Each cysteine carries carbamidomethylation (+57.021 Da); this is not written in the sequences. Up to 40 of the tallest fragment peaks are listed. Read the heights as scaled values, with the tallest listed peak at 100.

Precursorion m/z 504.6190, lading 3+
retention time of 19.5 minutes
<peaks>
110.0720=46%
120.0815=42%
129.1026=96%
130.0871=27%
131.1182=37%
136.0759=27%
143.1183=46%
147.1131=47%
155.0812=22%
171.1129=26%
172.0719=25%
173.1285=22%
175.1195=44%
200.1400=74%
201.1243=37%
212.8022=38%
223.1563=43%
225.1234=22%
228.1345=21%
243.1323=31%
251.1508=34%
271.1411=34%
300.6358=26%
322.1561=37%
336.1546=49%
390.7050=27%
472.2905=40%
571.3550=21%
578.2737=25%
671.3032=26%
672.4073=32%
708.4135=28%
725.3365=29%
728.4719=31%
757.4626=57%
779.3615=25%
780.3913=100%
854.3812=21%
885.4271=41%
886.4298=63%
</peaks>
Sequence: GGPHNHAIAGVAVALK
Match confidence: fairly confident
Modifications: none
Molecular formula: C67H110N22O18
Calculated mass: 1510.8368 Da
Precursor mass error: -1.1 ppm
Cleavages seen: 4 of 15
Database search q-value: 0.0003
Peptide ends: one end was not made by the enzyme
Labelled peaks:
147.1131,y1
728.4719,y8
300.6358,b6(2+)
671.3032,b7
336.1546,b7(2+)
129.1026,y1-H2O
130.0871,y1-NH3
110.0720,immonium H

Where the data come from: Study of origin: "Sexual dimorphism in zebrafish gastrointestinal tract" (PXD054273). Source organism: Danio rerio. Experimental condition: material: gastrointestinal tract. Digestion of the proteins employed trypsin. The spectra come from Q Exactive HF, and fragmentation was by HCD.